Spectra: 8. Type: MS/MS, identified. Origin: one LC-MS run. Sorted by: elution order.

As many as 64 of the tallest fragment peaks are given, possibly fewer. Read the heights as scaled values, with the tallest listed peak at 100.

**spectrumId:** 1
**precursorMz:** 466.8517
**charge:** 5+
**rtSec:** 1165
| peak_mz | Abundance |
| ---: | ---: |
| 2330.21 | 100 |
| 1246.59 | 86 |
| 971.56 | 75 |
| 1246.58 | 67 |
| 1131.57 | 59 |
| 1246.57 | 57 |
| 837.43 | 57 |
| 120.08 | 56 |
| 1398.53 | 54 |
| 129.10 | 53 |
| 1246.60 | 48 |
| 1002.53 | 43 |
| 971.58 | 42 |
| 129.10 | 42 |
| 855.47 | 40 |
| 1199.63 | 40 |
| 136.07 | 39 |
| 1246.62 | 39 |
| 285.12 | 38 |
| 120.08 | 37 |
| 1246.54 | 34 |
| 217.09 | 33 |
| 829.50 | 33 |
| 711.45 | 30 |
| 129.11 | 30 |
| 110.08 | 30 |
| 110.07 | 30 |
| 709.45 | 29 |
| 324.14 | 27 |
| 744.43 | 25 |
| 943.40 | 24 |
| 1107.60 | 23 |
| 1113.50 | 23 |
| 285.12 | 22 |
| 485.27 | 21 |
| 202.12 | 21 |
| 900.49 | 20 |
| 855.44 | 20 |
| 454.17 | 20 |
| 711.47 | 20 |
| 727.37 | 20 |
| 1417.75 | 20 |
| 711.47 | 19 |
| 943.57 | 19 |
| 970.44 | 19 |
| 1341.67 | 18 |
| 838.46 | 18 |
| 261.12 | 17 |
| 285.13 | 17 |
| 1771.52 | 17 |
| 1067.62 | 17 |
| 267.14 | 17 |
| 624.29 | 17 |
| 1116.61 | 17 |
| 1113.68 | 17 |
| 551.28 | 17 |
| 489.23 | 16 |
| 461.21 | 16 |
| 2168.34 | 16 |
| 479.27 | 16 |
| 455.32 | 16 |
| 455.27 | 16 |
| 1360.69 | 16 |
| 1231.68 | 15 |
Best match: VKQKVQPYLDEFQKKWHE, strong
Monoisotopic mass: 2329.2219 Da
Intensity explained: 33%
Bonds covered: 7 of 17
Assignments: 285.12 [y2+] | 855.44 [y6+] | 1002.53 [y7+] | 1131.57 [y8+] | 1246.58 [y9+] | 711.45 [b6+] | 971.56 [b8+] | 837.43 [y6-H2O+] | 1341.67 [y10-H2O+] | 1067.62 [b9-NH3+] | 943.57 [a8+] | 2330.21 [precursor+] | 489.23 [int. PYLD] | 110.07 [imm. H] | 120.08 [imm. F] | 136.07 [imm. Y]

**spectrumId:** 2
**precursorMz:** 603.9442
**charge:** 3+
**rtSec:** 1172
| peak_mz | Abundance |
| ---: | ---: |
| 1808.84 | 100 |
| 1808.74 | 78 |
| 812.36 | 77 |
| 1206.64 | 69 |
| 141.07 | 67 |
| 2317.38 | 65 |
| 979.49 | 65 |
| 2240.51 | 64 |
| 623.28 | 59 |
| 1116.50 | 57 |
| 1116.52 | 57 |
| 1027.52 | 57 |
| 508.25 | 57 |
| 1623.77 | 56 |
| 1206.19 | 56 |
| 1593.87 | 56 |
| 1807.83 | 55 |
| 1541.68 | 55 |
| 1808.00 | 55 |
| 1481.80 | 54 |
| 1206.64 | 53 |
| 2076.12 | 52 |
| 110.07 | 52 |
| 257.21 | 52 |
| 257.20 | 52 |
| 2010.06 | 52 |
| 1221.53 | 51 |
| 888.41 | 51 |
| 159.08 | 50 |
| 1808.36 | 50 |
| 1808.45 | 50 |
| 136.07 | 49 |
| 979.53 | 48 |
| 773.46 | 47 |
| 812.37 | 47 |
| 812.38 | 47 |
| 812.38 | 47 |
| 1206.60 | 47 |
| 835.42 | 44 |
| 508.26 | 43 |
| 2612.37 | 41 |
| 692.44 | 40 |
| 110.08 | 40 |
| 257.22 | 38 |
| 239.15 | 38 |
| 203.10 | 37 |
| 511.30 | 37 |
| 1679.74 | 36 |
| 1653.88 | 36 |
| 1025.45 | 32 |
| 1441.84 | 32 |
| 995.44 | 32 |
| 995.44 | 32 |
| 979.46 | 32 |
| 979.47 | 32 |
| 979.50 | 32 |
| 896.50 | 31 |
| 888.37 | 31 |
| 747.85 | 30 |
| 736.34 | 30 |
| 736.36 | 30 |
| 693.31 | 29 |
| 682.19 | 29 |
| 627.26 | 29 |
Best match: GEEGSFSHGSVIDGRFE, very strong
Monoisotopic mass: 1808.7966 Da
Intensity explained: 16%
Bonds covered: 8 of 16
Assignments: 508.25 [y4+] | 623.28 [y5+] | 736.36 [y6+] | 835.42 [y7+] | 979.49 [y9+] | 1116.52 [y10+] | 747.85 [y14++] | 1623.77 [y15+] | 812.38 [y15++] | 159.08 [a2+]

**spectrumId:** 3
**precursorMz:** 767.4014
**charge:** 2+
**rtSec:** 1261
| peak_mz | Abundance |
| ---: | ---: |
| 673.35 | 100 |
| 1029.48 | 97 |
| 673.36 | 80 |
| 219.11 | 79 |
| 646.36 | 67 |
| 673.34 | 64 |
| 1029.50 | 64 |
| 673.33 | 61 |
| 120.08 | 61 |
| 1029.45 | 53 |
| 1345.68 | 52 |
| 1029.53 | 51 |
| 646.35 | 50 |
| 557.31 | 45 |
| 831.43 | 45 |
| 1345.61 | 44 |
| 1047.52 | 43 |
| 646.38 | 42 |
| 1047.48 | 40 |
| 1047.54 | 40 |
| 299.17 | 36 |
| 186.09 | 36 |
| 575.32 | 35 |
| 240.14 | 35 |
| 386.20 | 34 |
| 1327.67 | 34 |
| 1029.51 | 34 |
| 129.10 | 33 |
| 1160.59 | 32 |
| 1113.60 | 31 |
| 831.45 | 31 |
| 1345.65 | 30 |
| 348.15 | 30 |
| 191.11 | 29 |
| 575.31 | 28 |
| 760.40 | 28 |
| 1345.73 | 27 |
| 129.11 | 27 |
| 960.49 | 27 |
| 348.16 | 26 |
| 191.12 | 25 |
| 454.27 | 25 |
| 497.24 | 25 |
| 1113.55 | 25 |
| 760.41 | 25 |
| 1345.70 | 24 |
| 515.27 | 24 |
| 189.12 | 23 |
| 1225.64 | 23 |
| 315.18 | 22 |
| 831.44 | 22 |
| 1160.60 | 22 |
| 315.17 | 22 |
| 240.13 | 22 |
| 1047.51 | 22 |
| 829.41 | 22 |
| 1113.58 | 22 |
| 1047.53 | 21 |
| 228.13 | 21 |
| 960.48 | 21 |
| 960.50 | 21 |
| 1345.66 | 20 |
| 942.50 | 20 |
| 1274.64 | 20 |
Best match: FAEKVANAESLNAIG, very strong
Monoisotopic mass: 1532.7835 Da
Intensity explained: 31%
Bonds covered: 11 of 14
Assignments: 189.12 [y2+] | 219.11 [b2+] | 348.16 [b3+] | 575.32 [b5+] | 646.35 [b6+] | 760.40 [b7+] | 831.44 [b8+] | 960.48 [b9+] | 1047.51 [b10+] | 1160.59 [b11+] | 1274.64 [b12+] | 1345.68 [b13+] | 673.34 [b13++] | 557.31 [b5-H2O+] | 1029.50 [b10-H2O+] | 1327.67 [b13-H2O+] | 191.12 [a2+] | 386.20 [int. SLNA] | 120.08 [imm. F]

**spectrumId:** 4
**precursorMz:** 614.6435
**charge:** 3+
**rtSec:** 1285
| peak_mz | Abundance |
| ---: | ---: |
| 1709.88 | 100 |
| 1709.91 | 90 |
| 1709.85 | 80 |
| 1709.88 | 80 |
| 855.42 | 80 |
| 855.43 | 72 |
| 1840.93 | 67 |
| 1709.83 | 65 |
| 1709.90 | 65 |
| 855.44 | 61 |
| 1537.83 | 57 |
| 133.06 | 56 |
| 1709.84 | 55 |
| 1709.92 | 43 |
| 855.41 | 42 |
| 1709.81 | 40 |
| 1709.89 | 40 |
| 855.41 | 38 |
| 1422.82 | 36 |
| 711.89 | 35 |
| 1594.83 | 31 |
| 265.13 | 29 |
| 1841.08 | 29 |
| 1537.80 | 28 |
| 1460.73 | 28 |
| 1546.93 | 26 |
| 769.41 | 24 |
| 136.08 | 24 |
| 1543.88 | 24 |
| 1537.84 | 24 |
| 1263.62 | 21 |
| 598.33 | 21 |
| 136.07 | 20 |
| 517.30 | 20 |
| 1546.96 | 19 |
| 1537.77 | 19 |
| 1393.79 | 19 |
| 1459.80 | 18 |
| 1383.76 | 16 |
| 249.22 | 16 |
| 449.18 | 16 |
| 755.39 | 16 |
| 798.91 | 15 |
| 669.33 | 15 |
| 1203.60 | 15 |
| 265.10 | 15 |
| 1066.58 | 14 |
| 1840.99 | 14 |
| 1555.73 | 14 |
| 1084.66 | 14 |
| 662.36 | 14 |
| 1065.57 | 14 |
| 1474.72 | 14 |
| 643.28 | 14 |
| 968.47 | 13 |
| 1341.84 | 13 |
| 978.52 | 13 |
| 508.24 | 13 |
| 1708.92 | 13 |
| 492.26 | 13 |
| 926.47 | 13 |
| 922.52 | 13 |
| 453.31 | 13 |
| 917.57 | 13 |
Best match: LSYTRFSLARQVDGDN, strong
Monoisotopic mass: 1840.9068 Da
Intensity explained: 21%
Bonds covered: 7 of 15
Assignments: 133.06 [y1+] | 855.43 [b7+] | 598.33 [b10++] | 662.36 [b11++] | 711.89 [b12++] | 1537.80 [b13+] | 769.41 [b13++] | 1594.83 [b14+] | 1709.85 [b15+] | 1460.73 [y13-H2O+] | 492.26 [int. TRFS] | 136.08 [imm. Y]

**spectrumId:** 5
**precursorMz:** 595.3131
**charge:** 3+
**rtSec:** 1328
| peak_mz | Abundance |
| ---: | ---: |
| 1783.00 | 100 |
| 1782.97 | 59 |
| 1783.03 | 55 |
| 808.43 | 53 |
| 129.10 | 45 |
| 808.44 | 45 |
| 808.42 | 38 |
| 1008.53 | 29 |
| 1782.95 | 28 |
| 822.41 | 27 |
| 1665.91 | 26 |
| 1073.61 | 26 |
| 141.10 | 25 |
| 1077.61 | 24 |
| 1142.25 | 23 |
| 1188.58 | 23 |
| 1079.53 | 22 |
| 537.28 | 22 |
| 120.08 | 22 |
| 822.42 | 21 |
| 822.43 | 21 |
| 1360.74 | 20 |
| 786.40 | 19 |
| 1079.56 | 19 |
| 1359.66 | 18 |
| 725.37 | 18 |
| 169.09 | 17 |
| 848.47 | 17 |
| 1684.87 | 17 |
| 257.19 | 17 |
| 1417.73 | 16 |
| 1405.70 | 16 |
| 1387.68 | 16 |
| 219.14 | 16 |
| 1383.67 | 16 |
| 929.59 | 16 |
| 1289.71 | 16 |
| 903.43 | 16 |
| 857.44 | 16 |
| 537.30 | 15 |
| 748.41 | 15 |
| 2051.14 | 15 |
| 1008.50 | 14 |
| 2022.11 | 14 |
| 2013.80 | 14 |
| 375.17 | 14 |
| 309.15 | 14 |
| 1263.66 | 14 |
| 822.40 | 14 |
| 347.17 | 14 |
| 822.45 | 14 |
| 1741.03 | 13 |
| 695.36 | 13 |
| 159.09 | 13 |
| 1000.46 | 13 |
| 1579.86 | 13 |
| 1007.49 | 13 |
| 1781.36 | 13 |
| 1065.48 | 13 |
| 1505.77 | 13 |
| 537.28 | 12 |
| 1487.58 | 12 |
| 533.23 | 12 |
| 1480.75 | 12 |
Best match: APPGTPAIAWGEVPRHQ, strong
Monoisotopic mass: 1782.9166 Da
Intensity explained: 15%
Bonds covered: 7 of 16
Assignments: 537.28 [y4+] | 822.42 [y7+] | 1008.50 [y8+] | 1079.53 [y9+] | 1263.66 [y11+] | 1360.74 [y12+] | 808.42 [y15++] | 169.09 [b2+] | 141.10 [a2+] | 159.09 [imm. W]

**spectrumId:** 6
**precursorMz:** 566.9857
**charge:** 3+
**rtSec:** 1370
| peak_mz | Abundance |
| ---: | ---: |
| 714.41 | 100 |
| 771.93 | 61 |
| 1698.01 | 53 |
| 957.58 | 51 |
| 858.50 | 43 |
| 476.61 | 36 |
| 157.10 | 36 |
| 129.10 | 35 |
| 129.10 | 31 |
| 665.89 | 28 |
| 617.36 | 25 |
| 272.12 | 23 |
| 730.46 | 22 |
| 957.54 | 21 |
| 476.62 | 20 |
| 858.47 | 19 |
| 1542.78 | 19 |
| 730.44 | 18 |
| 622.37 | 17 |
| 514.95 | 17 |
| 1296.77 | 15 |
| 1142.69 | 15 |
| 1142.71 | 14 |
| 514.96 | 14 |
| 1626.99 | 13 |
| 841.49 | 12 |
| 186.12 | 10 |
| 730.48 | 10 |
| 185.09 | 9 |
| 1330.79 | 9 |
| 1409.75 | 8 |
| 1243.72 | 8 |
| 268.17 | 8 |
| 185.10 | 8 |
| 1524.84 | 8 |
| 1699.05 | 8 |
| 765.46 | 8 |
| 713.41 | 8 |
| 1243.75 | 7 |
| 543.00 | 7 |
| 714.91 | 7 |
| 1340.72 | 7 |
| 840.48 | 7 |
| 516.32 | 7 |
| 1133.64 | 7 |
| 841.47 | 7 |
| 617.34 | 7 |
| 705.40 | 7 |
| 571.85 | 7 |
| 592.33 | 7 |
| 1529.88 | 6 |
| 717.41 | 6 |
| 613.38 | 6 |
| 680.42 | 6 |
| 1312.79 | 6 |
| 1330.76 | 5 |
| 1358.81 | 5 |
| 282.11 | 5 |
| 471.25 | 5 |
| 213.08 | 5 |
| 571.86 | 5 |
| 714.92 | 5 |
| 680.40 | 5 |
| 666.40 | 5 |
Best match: GVDPSTGKVQLTRDII, very strong
Monoisotopic mass: 1697.9312 Da
Intensity explained: 56%
Bonds covered: 10 of 15
Assignments: 516.32 [y4+] | 617.36 [y5+] | 730.46 [y6+] | 858.50 [y7+] | 957.58 [y8+] | 1142.69 [y10+] | 571.85 [y10++] | 1243.72 [y11+] | 622.37 [y11++] | 1330.76 [y12+] | 665.89 [y12++] | 714.41 [y13++] | 476.61 [y13+++] | 771.93 [y14++] | 514.95 [y14+++] | 157.10 [b2+] | 272.12 [b3+] | 592.33 [b12++] | 713.41 [y6-NH3+] | 841.47 [y7-NH3+] | 613.38 [y11-H2O++] | 705.40 [y13-H2O++] | 1524.84 [y14-H2O+] | 129.10 [a2+]

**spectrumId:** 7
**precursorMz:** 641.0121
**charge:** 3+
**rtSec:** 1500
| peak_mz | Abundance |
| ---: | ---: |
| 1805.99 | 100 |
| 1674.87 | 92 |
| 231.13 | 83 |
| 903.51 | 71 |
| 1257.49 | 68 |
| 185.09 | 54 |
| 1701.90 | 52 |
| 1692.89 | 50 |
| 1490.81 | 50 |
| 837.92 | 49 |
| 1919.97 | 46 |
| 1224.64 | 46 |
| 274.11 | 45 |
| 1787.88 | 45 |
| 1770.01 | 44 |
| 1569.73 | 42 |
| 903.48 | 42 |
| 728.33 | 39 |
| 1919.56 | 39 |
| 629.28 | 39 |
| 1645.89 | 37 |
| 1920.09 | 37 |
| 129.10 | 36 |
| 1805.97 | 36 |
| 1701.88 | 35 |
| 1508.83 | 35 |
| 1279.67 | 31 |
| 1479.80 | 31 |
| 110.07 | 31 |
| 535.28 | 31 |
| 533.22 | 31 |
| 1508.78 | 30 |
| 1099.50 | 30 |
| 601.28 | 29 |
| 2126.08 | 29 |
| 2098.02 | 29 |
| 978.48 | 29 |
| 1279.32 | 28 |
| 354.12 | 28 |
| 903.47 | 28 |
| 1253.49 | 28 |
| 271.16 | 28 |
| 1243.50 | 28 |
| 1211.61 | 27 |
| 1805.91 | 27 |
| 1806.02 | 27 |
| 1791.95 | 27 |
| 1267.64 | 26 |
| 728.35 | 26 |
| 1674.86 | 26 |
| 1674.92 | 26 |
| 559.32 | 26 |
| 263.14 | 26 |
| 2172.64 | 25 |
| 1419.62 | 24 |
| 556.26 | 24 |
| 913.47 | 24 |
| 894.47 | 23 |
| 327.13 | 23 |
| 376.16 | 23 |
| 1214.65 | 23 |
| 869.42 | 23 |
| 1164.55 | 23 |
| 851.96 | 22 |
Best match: SGEAFHVGKTPIVGQPSIP, strong
Monoisotopic mass: 1920.0105 Da
Intensity explained: 25%
Bonds covered: 8 of 18
Assignments: 274.11 [b3+] | 629.28 [b6+] | 728.33 [b7+] | 913.47 [b9+] | 1224.64 [b12+] | 1508.78 [b15+] | 1692.89 [b17+] | 1805.97 [b18+] | 903.48 [b18++] | 327.13 [b4-H2O+] | 1490.81 [b15-H2O+] | 1674.86 [b17-H2O+] | 837.92 [b17-H2O++] | 894.47 [b18-H2O++] | 601.28 [a6+] | 110.07 [imm. H]

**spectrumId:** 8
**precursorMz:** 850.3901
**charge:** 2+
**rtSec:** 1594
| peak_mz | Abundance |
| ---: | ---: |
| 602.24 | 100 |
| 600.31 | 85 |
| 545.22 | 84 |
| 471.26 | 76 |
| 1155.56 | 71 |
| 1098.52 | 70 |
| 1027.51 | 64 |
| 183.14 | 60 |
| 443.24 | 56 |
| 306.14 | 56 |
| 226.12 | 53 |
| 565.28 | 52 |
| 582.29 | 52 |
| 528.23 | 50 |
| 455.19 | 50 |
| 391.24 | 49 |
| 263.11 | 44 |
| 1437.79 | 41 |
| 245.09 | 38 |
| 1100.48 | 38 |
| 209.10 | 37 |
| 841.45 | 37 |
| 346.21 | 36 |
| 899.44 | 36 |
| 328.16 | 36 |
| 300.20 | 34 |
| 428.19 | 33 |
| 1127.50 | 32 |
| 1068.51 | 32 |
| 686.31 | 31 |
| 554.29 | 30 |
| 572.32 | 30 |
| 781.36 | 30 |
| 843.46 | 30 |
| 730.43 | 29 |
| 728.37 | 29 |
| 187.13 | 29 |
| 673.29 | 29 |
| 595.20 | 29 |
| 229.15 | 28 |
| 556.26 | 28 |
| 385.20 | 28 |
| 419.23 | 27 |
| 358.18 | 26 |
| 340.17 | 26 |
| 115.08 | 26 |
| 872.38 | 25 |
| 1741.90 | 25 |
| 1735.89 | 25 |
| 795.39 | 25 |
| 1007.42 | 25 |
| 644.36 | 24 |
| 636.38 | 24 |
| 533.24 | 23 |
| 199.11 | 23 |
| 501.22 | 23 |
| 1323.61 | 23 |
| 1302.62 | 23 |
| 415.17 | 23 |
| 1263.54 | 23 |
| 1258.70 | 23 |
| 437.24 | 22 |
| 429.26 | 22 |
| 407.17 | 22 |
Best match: EPPLYPMAGAAGPQGDE, strong
Monoisotopic mass: 1698.7559 Da
Intensity explained: 33%
Bonds covered: 7 of 16
Assignments: 545.22 [y5+] | 602.24 [y6+] | 673.29 [y7+] | 872.38 [y10+] | 1100.48 [y12+] | 1263.54 [y13+] | 437.24 [b4+] | 600.31 [b5+] | 899.44 [b8+] | 1027.51 [b10+] | 1098.52 [b11+] | 1155.56 [b12+] | 306.14 [b3-H2O+] | 419.23 [b4-H2O+] | 582.29 [b5-H2O+] | 199.11 [a2+]

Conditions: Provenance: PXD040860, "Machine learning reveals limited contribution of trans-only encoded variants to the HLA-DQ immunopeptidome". organism=Homo sapiens. HLA-DQ affinity purification with SPVL3 antibody from cell pellets, acid elution, offline C18 RP-HPLC fractionation at pH 2 (2-min fractions), with iRT peptides added; nanoLC C18 gradient, TripleTOF 5600, positive mode IDA with CID. Conditions of this sample: run type: fraction series; strain: IHW09043; material: HLA-homozygous B lymphoblastoid cells; medium: RPMI with 15% fetal bovine serum and sodium pyruvate; extract: HLA-DQ-bound peptides (SPVL3 antibody affinity eluate); fraction: RP-HPLC fraction 21. Protease: none. Mass spectrometer: TripleTOF 5600.